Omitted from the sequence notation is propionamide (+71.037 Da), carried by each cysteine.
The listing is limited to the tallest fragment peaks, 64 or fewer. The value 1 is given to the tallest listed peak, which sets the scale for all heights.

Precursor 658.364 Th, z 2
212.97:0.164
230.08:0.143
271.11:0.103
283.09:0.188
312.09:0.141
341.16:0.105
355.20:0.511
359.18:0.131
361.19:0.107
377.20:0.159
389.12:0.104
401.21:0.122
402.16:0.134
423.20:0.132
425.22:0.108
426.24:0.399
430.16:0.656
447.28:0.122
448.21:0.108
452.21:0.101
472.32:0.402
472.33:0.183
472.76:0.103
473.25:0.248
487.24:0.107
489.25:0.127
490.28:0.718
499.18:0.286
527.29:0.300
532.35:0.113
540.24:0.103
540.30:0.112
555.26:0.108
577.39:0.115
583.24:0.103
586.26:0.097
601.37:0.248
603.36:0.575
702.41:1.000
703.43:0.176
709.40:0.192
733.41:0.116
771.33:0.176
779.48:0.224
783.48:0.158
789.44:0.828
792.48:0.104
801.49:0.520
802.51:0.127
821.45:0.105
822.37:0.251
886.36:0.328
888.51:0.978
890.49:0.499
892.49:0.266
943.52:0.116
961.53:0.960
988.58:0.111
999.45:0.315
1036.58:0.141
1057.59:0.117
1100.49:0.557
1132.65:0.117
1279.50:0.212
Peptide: [Acetyl]-AAGLATWLPFAR
Confidence in the match: 90%
Formula: C63H94N16O15 | Cleavages seen: 5 of 11 | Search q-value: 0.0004 | Protein: A-type voltage-gated potassium channel KCND1 (KCND1, Q9NSA2) | Location: 2-13 | Protein's organism: Homo sapiens | Measured neutral mass: 1314.713 Da | Order not fixed by the main ion series: A1-L4, P9-R12
Identified fragments: 961.53 y8; 789.44 y6; 490.28 y4; 603.36 y5; 355.20 b4; 890.49 y7; 426.24 b5; 527.29 b6; 473.25 y4-NH3; 1057.59 y9-NH3; 943.52 y8-H2O; 472.76 y8-NH3^2+

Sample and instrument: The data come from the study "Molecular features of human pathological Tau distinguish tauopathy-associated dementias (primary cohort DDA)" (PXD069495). The origin of the sample is Homo sapiens. The proteins had been digested by trypsin. Instrument | timsTOF Pro.